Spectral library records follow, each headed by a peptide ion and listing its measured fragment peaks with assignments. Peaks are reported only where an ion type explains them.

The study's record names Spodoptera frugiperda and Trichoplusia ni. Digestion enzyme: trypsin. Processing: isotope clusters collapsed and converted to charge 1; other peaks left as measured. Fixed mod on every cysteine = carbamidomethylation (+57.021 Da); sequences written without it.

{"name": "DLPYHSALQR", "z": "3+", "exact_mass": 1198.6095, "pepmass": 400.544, "mass": [175.119, 201.124, 347.195, 416.262, 437.729, 487.297, 574.331, 711.390, 874.465], "y": [21, 100, 20, 8, 8, 9, 71, 91, 13], "label": ["y_1+", "a_2+", "y_6-H2O++", "y_3+", "y_7++", "y_4+", "y_5+", "y_6+", "y_7+"]}
Match probability: 0.99

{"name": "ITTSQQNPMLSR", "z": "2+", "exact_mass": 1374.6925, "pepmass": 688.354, "mass": [171.076, 175.119, 185.092, 187.144, 189.086, 197.128, 203.103, 215.140, 216.097, 243.107, 262.152, 298.176, 317.146, 375.233, 478.243, 478.735, 506.279, 572.779, 603.329, 659.328, 717.375, 827.411, 828.408, 845.431, 956.465, 973.486, 1043.494, 1060.522, 1144.538, 1161.568, 1262.605], "y": [3, 9, 3, 24, 3, 15, 3, 18, 4, 2, 26, 16, 3, 11, 8, 4, 3, 3, 93, 2, 66, 3, 13, 83, 12, 53, 7, 85, 8, 100, 17], "label": ["int TS-H2O", "y_1+", "int TT-H2O", "a_2+", "int TS", "b_2-H2O+", "int TT", "b_2+", "int SQ", "int QN", "y_2+", "b_3-H2O+", "int TSQ", "y_3+", "y_8-H2O++", "y_8-NH3++", "y_4+", "y_10-NH3++", "y_5+", "b_6+", "y_6+", "y_7-H2O+", "y_7-NH3+", "y_7+", "y_8-NH3+", "y_8+", "y_9-NH3+", "y_9+", "y_10-NH3+", "y_10+", "y_11+"]}
Match probability: 0.99